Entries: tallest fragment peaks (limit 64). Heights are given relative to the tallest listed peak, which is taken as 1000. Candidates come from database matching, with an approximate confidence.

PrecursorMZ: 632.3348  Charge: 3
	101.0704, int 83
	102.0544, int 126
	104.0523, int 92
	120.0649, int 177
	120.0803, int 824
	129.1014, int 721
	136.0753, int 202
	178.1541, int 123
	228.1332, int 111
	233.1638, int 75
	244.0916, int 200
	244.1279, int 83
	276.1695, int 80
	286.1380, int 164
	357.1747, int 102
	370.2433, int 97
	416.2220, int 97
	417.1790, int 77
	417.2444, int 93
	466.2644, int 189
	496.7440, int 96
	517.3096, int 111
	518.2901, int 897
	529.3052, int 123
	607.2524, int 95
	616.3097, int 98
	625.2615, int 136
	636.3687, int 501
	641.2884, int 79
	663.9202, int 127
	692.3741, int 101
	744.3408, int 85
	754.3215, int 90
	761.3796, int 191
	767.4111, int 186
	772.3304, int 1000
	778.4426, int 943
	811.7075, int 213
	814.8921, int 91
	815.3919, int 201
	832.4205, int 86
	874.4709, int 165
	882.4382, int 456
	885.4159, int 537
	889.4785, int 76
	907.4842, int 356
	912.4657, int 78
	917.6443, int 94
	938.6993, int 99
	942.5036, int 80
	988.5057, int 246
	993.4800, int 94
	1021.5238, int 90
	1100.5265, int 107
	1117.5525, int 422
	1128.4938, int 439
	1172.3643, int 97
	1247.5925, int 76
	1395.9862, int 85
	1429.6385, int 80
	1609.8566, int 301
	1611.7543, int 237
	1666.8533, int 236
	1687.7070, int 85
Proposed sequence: DGIFKAELNEFLTREL - 99%
Calculated mass: 1893.9836 Da
Precursor error: -0.6 ppm
Intensity explained: 41%
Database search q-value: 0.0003
Measured neutral mass: 1893.983 Da
Residues the ladder does not order: D1-I3, F4-E7, F11-L12, R14-E15
Fragment annotation: imm E at 102.05, imm F at 120.08, b3 at 286.14, internal ELN at 357.17, y3 at 417.24, y4 at 518.29, b7 at 761.38, y6 at 778.44, b8 at 874.47, b15^2 at 882.44, y7-H2O at 889.48, y7 at 907.48, b9 at 988.51, y8 at 1021.52, b10-NH3 at 1100.53, b10 at 1117.55, b11-NH3 at 1247.59, y13 at 1609.86
Another precursor seems to contribute: KDMYSFLQDMGLKAFT, 3+, precursor 632.31. Ions: y1 at 120.06, b2 at 244.13, y4 at 466.26, b5 at 625.26, y6 at 636.37, y7 at 767.41, b6 at 772.33, b7 at 885.42, b9 at 1128.49, b12 at 1429.64

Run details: Organism: Bos taurus. Immunopeptidomics of Theileria parva-infected bovine lymphocyte cell lines with defined BoLA genotypes, to identify parasite peptides presented by BoLA-I and BoLA-DR as candidate T-cell antigens. These runs hold BoLA-DR (ILA-21) eluted peptides from individual cell lines, split into pooled odd and even HPLC fractions. Undigested sample; no protease applied.